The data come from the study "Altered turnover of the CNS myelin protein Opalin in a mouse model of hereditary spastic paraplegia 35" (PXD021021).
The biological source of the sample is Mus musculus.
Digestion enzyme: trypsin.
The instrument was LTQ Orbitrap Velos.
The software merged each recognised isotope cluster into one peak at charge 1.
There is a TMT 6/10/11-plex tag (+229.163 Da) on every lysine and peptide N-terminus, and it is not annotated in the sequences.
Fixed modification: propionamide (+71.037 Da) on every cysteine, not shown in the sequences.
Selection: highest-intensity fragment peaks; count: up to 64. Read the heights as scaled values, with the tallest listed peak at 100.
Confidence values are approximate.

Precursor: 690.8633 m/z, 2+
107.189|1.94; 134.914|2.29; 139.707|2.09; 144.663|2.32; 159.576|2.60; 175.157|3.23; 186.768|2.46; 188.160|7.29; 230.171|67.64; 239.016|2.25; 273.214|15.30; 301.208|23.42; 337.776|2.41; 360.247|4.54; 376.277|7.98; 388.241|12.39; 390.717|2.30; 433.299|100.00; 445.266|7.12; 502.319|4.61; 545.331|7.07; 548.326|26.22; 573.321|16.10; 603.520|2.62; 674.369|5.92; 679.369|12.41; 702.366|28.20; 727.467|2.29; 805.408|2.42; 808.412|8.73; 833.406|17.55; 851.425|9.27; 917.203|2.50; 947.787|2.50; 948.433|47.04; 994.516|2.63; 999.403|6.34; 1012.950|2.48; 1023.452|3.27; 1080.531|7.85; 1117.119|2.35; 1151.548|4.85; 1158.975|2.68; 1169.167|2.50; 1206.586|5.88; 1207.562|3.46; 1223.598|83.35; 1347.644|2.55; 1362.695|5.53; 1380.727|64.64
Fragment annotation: {"230.171": "tag ion", "273.214": "a1", "301.208": "b1", "360.247": "a2", "376.277": "y1", "388.241": "b2", "433.299": "y2", "445.266": "b3", "545.331": "a4", "548.326": "y3", "573.321": "b4", "674.369": "a5", "679.369": "y4", "702.366": "b5", "805.408": "a6", "808.412": "y5", "833.406": "b6", "948.433": "b7", "1080.531": "y8", "1380.727": "p"}
Rank 1: ASGQEMN(deam)GK
Posterior probability: 0.99
Modified residues: deamidation on N7; Precursor mass error: -0.0 ppm; Share of listed intensity explained: 73%; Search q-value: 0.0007; From protein: Tubulin polymerization-promoting protein family member 3 (Tppp3, Q9CRB6); Protein positions: 25-33; Protein's organism: Mus musculus